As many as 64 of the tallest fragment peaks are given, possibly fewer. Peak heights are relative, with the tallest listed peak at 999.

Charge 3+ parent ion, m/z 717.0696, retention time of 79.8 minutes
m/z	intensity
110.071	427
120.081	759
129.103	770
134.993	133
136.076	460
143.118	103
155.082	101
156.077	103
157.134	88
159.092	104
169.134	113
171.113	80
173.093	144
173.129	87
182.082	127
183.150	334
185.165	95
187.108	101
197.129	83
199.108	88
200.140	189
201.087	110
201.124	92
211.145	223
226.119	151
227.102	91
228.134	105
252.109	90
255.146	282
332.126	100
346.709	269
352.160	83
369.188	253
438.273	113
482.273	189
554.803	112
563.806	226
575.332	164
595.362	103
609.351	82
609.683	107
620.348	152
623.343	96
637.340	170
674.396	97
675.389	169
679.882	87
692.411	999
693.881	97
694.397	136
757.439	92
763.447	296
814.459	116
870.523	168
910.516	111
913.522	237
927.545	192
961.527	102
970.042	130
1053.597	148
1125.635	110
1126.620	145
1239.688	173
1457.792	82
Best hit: LPQVRLYGPTNFAPIINHV
Confidence in the match: very strong
Chemical formula: C101H157N27O25; Precursor mass error: +1.2 ppm; Backbone bonds with an ion: 12 of 18; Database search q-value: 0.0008; Protein: Copine-1 (CPNE1, Q99829); Taxon: Homo sapiens; Stretches of unproven order: L1-P2, Q3-V4, R5-Y7, P9-T10, H18-V19
Assignments: 110.071 Imm-H, 120.081 Imm-F, 136.076 Imm-Y, 155.082 internal-GP, 171.113 internal-PT-CO, 183.150 a2, 199.108 internal-PT, 200.140 internal-QV-CO, 211.145 b2, 226.119 internal-PQ, 228.134 internal-QV, 252.109 internal-NH, 255.146 y2, 346.709 y6^2, 352.160 y3-NH3, 369.188 y3, 438.273 b4, 482.273 y4, 575.332 internal-PIINH, 595.362 y5, 620.348 b11^2, 675.389 y6-NH3, 692.411 y6, 693.881 b12^2, 757.439 internal-PQVRLY, 763.447 y7, 870.523 b7, 910.516 y8, 927.545 b8, 961.527 y17-NH3^2, 970.042 y17^2, 1125.635 b10, 1239.688 b11, 1457.792 b13

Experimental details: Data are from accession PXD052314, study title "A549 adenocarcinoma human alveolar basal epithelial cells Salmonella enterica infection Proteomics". The study covers Escherichia coli and Homo sapiens. Experimental condition: strain: A549; material: cells. No protease step here; the peptides were measured undigested. Acquisition details: instrument Orbitrap Exploris 480, fragmentation HCD.